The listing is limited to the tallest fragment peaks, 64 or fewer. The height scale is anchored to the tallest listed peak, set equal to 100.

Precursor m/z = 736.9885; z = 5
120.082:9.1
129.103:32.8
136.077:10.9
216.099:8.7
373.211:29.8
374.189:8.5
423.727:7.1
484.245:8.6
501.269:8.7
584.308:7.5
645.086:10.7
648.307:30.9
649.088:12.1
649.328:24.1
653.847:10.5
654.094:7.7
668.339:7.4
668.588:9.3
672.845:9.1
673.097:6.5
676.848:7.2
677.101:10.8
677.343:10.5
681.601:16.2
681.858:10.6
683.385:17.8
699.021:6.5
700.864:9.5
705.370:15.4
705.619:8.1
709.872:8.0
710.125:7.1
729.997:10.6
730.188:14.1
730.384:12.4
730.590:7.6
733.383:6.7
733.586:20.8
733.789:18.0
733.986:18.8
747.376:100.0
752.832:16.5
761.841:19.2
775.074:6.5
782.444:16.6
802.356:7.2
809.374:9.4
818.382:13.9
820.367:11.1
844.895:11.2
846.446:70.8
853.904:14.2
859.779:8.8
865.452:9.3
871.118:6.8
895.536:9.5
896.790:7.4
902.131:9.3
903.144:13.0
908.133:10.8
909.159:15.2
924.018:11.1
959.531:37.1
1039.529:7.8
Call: EDYKFHHTFSTEIAKFLKVSQGQLVVM[+15.9949]QPEK, probability 90%
Mods: oxidation on M27
Chemical formula: C168H258N42O49S
Theoretical neutral mass: 3679.8709 Da
Error: +9.6 ppm
Intensity explained: 64%
Bonds covered: 13 of 30
Taxon: Homo sapiens
Neutral mass: 3679.906 Da
Residues the ladder does not order: E1-H6, H7-E12, F16-L17, K18-G22, P29-K31
Annotated peaks:
120.082:9.1 <F immonium>
129.103:32.8 <y1-18>
136.077:10.9 <Y immonium>
216.099:8.7 <int(SQ)>
373.211:29.8 <y3>
374.189:8.5 <y6^2>
423.727:7.1 <y7^2>
484.245:8.6 <y4-17>
501.269:8.7 <y4>
584.308:7.5 <y5-64>
645.086:10.7 <none>
648.307:30.9 <y5>
649.088:12.1 <none>
649.328:24.1 <none>
653.847:10.5 <none>
654.094:7.7 <none>
668.339:7.4 <none>
668.588:9.3 <none>
672.845:9.1 <none>
673.097:6.5 <none>
676.848:7.2 <none>
677.101:10.8 <none>
677.343:10.5 <none>
681.601:16.2 <none>
681.858:10.6 <none>
683.385:17.8 <none>
699.021:6.5 <b17^3>
700.864:9.5 <none>
705.370:15.4 <none>
705.619:8.1 <none>
709.872:8.0 <none>
710.125:7.1 <none>
729.997:10.6 <none>
730.188:14.1 <none>
730.384:12.4 <none>
730.590:7.6 <none>
733.383:6.7 <parent-18^5>
733.586:20.8 <parent-17^5>
733.789:18.0 <parent-17^5 iso1>
733.986:18.8 <parent-17^5 iso2>
747.376:100.0 <y6>
752.832:16.5 <b12-18^2>
761.841:19.2 <b12^2>
775.074:6.5 <none>
782.444:16.6 <y7-64>
802.356:7.2 <b6-18>
809.374:9.4 <b13-18^2>
818.382:13.9 <b13^2>
820.367:11.1 <b6>
844.895:11.2 <b14-18^2>
846.446:70.8 <y7>
853.904:14.2 <b14^2>
859.779:8.8 <none>
865.452:9.3 <b22^3>
871.118:6.8 <none>
895.536:9.5 <y8-64>
896.790:7.4 <none>
902.131:9.3 <none>
903.144:13.0 <none>
908.133:10.8 <b23^3>
909.159:15.2 <none>
924.018:11.1 <y16^2>
959.531:37.1 <y8>
1039.529:7.8 <none>

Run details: Biological source: Homo sapiens. Digestion was done with trypsin. Which fragmentation method? HCD.